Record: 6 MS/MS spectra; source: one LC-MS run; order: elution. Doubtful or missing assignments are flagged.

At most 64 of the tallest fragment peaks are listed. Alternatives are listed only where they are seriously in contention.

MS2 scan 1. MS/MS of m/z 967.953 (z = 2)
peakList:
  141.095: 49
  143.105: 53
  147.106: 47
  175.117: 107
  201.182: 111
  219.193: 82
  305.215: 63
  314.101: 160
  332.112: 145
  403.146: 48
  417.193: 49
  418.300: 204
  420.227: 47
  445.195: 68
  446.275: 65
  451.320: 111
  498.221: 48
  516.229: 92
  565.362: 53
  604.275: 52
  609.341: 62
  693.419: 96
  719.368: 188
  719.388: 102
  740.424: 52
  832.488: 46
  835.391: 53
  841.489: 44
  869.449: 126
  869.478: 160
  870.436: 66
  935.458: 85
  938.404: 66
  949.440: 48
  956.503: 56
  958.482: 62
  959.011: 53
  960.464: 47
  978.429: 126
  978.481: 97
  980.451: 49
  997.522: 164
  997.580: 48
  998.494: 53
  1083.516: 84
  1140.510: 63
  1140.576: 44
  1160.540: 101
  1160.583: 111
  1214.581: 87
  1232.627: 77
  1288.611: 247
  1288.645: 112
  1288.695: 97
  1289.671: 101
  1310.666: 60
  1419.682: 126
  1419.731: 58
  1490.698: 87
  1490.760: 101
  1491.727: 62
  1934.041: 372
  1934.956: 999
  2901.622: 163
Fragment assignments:
m/z 175.117: y1
m/z 446.275: y4
m/z 609.341: y5
m/z 869.449: y7
m/z 997.522: y8
m/z 1160.583: y9
m/z 1288.645: y11
m/z 1419.682: y12
m/z 1490.698: y13
m/z 332.112: b3
m/z 445.195: b4
m/z 516.229: b5
m/z 938.404: b9
m/z 1214.581: y10-NH3
m/z 314.101: b3-H2O
m/z 498.221: b5-H2O
Sequence: DSEIAMGAYQPYYLSAR (confident, 99%)
Mods: none
Monoisotopic mass: 1933.8880 Da
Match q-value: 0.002

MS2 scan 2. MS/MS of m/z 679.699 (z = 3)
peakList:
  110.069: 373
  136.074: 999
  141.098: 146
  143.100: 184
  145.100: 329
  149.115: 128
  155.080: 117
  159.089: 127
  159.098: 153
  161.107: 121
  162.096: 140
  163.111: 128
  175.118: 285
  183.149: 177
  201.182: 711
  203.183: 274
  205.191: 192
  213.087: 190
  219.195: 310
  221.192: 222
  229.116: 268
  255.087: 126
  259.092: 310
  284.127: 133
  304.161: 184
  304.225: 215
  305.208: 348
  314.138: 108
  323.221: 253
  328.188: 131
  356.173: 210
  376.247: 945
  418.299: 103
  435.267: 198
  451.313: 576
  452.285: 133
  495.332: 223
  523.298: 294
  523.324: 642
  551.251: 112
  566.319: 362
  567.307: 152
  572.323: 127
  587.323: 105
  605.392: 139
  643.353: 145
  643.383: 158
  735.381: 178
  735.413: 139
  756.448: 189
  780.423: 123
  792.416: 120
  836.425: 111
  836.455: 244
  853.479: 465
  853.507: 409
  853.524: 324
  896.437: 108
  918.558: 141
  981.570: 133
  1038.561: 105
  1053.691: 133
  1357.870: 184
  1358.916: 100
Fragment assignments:
m/z 175.118: y1
m/z 435.267: y3
m/z 572.323: y4
m/z 756.448: y6
m/z 853.507: y7
m/z 981.570: y8
m/z 376.247: b1
m/z 523.324: b2
m/z 836.455: b5
m/z 495.332: a2
m/z 356.173: internal AHF
m/z 110.069: Imm-H
m/z 136.074: Imm-Y
Sequence: [iTRAQ8plex]-AFPN[Deamidated]TYGQPLAHFLR (probable, 95%)
Mods: an iTRAQ 8-plex tag on the N-terminus and deamidation on N4
Monoisotopic mass: 2036.0787 Da
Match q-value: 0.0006
From protein: Pyrophosphate--fructose 6-phosphate 1-phosphotransferase subunit alpha (PFP-ALPHA, A0A445B0R4)

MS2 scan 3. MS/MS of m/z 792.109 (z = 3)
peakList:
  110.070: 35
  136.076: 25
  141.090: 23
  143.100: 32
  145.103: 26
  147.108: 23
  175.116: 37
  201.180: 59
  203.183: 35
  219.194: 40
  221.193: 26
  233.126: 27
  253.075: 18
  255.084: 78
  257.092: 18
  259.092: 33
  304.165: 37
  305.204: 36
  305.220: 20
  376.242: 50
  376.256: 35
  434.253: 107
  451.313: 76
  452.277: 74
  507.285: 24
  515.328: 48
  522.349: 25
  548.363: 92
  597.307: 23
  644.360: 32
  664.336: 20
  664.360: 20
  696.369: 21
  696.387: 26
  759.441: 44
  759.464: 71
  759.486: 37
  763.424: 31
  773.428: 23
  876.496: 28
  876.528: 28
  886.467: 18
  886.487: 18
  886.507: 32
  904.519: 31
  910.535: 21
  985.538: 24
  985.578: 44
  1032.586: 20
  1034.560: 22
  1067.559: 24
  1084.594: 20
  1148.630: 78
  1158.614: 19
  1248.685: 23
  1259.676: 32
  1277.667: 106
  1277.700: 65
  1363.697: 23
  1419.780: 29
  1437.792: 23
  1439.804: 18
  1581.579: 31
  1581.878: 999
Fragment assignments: -
Sequence: unassigned

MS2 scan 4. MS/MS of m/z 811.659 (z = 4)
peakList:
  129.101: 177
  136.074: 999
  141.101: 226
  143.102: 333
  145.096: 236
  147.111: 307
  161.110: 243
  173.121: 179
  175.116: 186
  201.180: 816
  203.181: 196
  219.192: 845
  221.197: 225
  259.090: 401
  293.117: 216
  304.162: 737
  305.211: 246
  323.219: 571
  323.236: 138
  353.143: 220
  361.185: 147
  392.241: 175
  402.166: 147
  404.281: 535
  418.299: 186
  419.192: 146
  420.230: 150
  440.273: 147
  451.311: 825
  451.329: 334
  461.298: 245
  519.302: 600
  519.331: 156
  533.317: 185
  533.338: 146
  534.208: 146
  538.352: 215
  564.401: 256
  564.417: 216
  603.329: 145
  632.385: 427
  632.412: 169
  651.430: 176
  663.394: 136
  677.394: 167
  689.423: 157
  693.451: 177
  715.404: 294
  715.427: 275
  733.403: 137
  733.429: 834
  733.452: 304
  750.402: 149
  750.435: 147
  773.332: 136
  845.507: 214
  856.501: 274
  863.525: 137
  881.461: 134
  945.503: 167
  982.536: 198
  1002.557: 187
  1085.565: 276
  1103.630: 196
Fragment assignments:
m/z 451.311: y1
m/z 564.401: y2
m/z 693.451: y3
m/z 856.501: y4
m/z 404.281: b1
m/z 519.302: b2
m/z 632.385: b3
m/z 733.429: b4
m/z 945.503: b6
m/z 1002.557: b7
m/z 715.427: b4-H2O
m/z 1085.565: b8-H2O
m/z 136.074: Imm-Y
m/z 305.211: tag ion
Sequence: [iTRAQ8plex]-VDLTPDGTFTFSASAGSADNQYELK[iTRAQ8plex] isolated at M+1 (possible, 40%); or [iTRAQ8plex]-VDLTPDGTFTFSASAGSADN[Deamidated]QYELK[iTRAQ8plex] (unlikely, 30%); or [iTRAQ8plex]-VDLTPDGTFTFSASAGSADNQ[Deamidated]YELK[iTRAQ8plex] (unlikely, 10%); or other (unlikely, 20%)

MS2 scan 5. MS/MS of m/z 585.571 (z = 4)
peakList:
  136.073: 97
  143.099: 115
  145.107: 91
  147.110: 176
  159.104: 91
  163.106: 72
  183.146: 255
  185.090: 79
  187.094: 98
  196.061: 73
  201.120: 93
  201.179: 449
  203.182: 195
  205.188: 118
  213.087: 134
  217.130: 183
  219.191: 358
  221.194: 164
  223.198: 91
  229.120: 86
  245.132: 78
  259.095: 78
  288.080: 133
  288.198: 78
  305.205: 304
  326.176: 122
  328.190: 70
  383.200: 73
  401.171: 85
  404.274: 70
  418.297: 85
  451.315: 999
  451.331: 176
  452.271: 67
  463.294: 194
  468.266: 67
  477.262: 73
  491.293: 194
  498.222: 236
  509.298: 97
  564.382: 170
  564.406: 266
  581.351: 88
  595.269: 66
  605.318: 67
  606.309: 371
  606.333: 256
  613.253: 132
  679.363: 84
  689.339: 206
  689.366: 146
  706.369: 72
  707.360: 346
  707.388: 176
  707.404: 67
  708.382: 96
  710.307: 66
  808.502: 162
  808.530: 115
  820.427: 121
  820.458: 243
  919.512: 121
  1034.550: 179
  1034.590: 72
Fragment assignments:
m/z 451.315: y1
m/z 564.406: y2
m/z 808.530: y4
m/z 491.293: b1
m/z 606.309: b2
m/z 707.360: b3
m/z 820.458: b4
m/z 919.512: b5
m/z 1034.550: b6
m/z 689.366: b3-H2O
m/z 463.294: a1
m/z 679.363: a3
m/z 328.190: internal IVD
m/z 498.222: internal PLN[Deamidated]GD
m/z 595.269: internal PLN[Deamidated]GDP
Sequence: [iTRAQ8plex]-WN[Deamidated]TIVDPLN[Deamidated]GDPFIK[iTRAQ8plex] (probable, 90%); or [iTRAQ8plex]-WN[Deamidated]TIVDPLNGDPFIK[iTRAQ8plex] isolated at M+1 (unlikely, 5%)
Mods: an iTRAQ 8-plex tag on the N-terminus, deamidation on N2, deamidation on N9 and an iTRAQ 8-plex tag on K15
Monoisotopic mass: 2338.2670 Da
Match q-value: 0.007

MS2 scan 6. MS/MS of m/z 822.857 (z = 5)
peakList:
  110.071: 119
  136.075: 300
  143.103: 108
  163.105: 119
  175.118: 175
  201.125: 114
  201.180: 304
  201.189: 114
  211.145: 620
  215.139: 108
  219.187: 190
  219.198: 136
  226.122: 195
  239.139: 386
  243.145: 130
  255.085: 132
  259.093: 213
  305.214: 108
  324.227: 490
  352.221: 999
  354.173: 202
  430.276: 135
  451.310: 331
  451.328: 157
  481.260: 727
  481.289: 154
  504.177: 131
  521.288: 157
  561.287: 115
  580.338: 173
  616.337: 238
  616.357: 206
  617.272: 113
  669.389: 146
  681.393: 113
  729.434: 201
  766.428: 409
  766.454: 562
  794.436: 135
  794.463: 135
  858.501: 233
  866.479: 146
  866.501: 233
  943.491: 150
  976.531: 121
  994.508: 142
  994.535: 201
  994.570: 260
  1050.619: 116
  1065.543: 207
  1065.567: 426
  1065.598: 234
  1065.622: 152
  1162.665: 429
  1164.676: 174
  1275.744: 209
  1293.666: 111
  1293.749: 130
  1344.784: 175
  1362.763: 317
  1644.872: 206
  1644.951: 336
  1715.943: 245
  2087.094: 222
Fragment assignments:
m/z 451.310: y1
m/z 669.389: y3
m/z 766.454: y4
m/z 1065.622: y7
m/z 1164.676: y8
m/z 1162.665: b4
m/z 1275.744: b5
m/z 1362.763: b6
m/z 794.463: b8++
m/z 1715.943: b9
m/z 2087.094: b12
m/z 481.289: y6-NH3++
m/z 1344.784: b6-H2O
m/z 354.173: internal PQQ
m/z 136.075: Imm-Y
Sequence: [iTRAQ8plex]-FK[iTRAQ8plex]YDISPQQIEELIN[Deamidated]GYANLVSLVPSMK[iTRAQ8plex] (likely, 65%); or [iTRAQ8plex]-FK[iTRAQ8plex]YDISPQQIEELINGYANLVSLVPSMK[iTRAQ8plex] isolated at M+1 (unlikely, 15%); or [iTRAQ8plex]-FK[iTRAQ8plex]YDISPQQIEELINGYAN[Deamidated]LVSLVPSMK[iTRAQ8plex] (unlikely, 10%)
From protein: Stress-response A/B barrel domain-containing protein (Ahy_B01g055425, A0A445AW55)

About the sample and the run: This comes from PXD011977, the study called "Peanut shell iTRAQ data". Sample source (organism): Arachis hypogaea. Recorded for this sample: run type: fraction series; material: shell; extract: high-pH reversed-phase peptide fraction; itraq channels: mixed treatment conditions. Peptides were produced with trypsin as the protease. The instrument used was TripleTOF 5600.